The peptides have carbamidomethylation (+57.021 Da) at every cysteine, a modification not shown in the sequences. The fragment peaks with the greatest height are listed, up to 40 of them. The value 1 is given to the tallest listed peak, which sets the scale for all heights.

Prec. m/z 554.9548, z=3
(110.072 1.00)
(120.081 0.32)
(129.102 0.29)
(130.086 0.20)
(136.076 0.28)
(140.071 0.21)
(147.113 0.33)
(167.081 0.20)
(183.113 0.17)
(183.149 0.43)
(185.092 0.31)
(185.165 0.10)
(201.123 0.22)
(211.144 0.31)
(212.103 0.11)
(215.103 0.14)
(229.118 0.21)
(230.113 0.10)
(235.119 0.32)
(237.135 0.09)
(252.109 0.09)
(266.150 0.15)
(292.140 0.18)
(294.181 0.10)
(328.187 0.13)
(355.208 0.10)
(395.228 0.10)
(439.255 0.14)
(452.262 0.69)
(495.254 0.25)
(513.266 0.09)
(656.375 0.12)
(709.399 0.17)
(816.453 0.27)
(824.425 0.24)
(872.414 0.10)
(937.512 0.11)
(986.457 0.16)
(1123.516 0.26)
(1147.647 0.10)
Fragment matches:
mz,ion
110.072,imm(H)
147.113,y1
120.081,imm(F)
129.102,y1-18
136.076,imm(Y)
1123.516,y10
201.123,a2
229.118,b2
130.086,y1-17
986.457,y9
328.187,b3
294.181,y2
395.228,y3
872.414,y8
Possible sequences:
1. LDVLVHNAGYADTFK (firm, 99%)
Chemical formula: C76H115N19O23 | Explained intensity: 42% | Protein match: Retinol dehydrogenase 14 (A0A5Q0TZ06) | Protein positions: 136-150 | Species: Spodoptera frugiperda | Order taken from the database: L1-D2, L4-V5, A8-D12

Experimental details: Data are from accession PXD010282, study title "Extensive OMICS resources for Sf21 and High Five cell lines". The study's record names Spodoptera frugiperda and Trichoplusia ni. The sample: strain: Sf21; material: cells; extract: tryptic peptides, high pH reversed-phase prefractionated; method: MaxQuant Andromeda peak list, HCD FTMS. Digestion protease: trypsin. These are deconvoluted peaks, so an ion of higher charge, the precursor included, can appear at its 1+ m/z.